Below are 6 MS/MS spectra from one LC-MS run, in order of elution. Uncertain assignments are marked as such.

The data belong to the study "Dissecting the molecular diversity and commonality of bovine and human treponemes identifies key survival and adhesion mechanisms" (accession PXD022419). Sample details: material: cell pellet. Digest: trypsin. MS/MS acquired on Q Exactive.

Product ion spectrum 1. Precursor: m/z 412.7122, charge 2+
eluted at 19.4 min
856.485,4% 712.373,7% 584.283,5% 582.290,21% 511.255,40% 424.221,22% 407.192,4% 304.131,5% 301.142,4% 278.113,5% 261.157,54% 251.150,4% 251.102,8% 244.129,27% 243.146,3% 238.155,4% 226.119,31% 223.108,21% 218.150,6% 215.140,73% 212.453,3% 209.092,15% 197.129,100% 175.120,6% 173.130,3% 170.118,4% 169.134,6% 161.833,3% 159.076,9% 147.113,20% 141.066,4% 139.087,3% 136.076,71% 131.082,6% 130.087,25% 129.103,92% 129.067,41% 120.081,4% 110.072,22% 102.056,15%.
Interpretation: EIASYNK
How sure: 95%
Runners-up: none
Fragment assignments: {"147.113": "y1", "261.157": "y2", "424.221": "y3", "511.255": "y4", "582.290": "y5", "129.103": "y1-H2O", "130.087": "y1-NH3", "243.146": "y2-H2O", "244.129": "y2-NH3", "407.192": "y3-NH3", "102.056": "a1", "215.140": "a2", "131.082": "internal AS-CO", "141.066": "internal AS-H2O", "159.076": "internal AS", "223.108": "internal SY-CO", "251.102": "internal SY", "278.113": "internal YN", "136.076": "Y immonium"}

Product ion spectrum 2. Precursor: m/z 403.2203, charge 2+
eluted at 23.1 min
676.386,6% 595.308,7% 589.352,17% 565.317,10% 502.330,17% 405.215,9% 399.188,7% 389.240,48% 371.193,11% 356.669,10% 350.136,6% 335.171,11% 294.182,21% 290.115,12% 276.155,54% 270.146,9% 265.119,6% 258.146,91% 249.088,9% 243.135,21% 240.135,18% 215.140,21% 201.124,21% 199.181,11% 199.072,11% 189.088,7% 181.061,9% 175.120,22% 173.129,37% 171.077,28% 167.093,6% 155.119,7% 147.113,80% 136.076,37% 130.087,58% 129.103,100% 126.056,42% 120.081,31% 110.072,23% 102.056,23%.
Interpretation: ESSLIEK
How sure: 99%
Runners-up: none
Fragment assignments: {"147.113": "y1", "276.155": "y2", "389.240": "y3", "502.330": "y4", "589.352": "y5", "676.386": "y6", "129.103": "y1-H2O", "130.087": "y1-NH3", "258.146": "y2-H2O", "199.072": "b2-H2O", "399.188": "b4-H2O", "102.056": "a1", "189.088": "a2", "173.129": "internal SL-CO", "201.124": "internal SL", "215.140": "internal IE-CO", "243.135": "internal IE"}

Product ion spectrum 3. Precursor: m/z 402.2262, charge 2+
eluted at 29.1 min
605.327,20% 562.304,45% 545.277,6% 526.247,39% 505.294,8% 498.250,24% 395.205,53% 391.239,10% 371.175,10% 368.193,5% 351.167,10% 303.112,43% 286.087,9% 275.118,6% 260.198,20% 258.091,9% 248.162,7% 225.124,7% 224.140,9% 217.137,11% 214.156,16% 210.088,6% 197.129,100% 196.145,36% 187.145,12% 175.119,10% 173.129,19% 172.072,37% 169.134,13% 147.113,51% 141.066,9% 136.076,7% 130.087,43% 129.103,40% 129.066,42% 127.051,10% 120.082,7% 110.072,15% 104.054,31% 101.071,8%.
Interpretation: QIGNMIK
How sure: 85%
Runners-up: none
Fragment assignments: {"147.113": "y1", "260.198": "y2", "391.239": "y3", "562.304": "y5", "129.103": "y1-H2O", "130.087": "y1-NH3", "545.277": "y5-NH3", "224.140": "b2-H2O", "225.124": "b2-NH3", "395.205": "b4-H2O", "526.247": "b5-H2O", "101.071": "a1", "214.156": "a2", "303.112": "internal GNM", "104.054": "M immonium"}

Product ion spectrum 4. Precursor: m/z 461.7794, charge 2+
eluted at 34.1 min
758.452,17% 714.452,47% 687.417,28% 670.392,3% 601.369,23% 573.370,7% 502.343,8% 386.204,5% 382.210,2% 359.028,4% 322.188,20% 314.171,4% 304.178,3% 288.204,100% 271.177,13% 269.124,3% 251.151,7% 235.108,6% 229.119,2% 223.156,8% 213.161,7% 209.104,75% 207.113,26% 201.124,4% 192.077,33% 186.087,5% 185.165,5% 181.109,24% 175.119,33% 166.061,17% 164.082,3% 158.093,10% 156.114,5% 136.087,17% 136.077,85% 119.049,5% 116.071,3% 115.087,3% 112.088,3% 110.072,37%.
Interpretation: unknown

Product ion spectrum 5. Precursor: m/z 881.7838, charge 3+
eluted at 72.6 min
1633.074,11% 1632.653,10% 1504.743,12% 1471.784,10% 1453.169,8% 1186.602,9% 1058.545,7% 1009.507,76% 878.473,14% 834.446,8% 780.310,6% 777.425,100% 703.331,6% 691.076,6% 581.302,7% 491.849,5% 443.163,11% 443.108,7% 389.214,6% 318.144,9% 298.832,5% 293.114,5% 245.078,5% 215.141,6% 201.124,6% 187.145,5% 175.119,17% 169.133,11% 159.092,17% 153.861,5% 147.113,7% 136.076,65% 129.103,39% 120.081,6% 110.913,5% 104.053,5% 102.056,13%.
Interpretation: IKLSEDELEEYATIMTPVSTFAR
How sure: 90%
Runners-up: none
Fragment assignments: {"175.119": "y1", "581.302": "y5", "777.425": "y7", "389.214": "y7^2", "878.473": "y8", "1009.507": "y9", "169.133": "b3-H2O^2", "187.145": "internal TI-CO", "201.124": "internal LS", "215.141": "internal TI", "245.078": "internal ED", "293.114": "internal EY", "102.056": "E immonium", "104.053": "M immonium", "120.081": "F immonium", "136.076": "Y immonium"}

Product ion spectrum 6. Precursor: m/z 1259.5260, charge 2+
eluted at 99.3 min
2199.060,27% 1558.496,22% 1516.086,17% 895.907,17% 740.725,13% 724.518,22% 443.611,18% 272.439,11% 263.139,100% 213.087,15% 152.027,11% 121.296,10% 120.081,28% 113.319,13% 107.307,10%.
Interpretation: no peptide assigned